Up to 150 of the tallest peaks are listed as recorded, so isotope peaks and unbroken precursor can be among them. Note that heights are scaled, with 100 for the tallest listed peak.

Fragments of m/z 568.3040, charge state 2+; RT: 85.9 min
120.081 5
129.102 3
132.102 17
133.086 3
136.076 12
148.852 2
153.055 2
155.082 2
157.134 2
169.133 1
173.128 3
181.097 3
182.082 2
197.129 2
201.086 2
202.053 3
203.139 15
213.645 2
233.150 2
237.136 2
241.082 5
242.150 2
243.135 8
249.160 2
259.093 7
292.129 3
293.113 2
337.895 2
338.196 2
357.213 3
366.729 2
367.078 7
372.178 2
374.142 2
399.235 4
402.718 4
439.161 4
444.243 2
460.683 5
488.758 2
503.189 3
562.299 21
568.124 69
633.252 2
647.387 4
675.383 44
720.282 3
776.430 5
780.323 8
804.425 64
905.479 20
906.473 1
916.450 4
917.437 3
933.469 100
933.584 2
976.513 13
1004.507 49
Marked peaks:
132.102	y1
203.139	y2
399.235	b3
562.299	b4
675.383	b5
338.196	b5(2+)
804.425	b6
402.718	b6(2+)
933.469	b7
1004.507	b8
916.450	b7-17
647.387	a5
776.430	a6
905.479	a7
976.513	a8
201.086	internal EA
241.082	internal EE-18
243.135	internal EL
259.093	internal EE
372.178	internal LEE
136.076	imm. Y
Top hit: RELYLEEAL, almost certain
Mods: none
Chemical formula: C51H82N12O17
Matched intensity: 71%
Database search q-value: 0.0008
From protein: Ethylmalonyl-CoA decarboxylase (ECHDC1, Q9NTX5)
Position in protein: 271-279
Precursor neutral mass: 1134.593 Da
Residues whose order the peaks leave open: R1-L3

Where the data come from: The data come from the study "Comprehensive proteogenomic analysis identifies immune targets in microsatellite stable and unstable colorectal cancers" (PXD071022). In terms of species, the sample is from Homo sapiens. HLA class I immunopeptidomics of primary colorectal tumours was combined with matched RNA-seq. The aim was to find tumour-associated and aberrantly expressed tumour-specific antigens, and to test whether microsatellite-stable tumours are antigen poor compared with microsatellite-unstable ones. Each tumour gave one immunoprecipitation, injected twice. Sample details: material: primary tumor tissue (colon); clinical group: colorectal adenocarcinoma; extract: HLA class I peptides (W6/32 immunoprecipitation). The peptides were measured without protease digestion. Instrument: Orbitrap Ascend.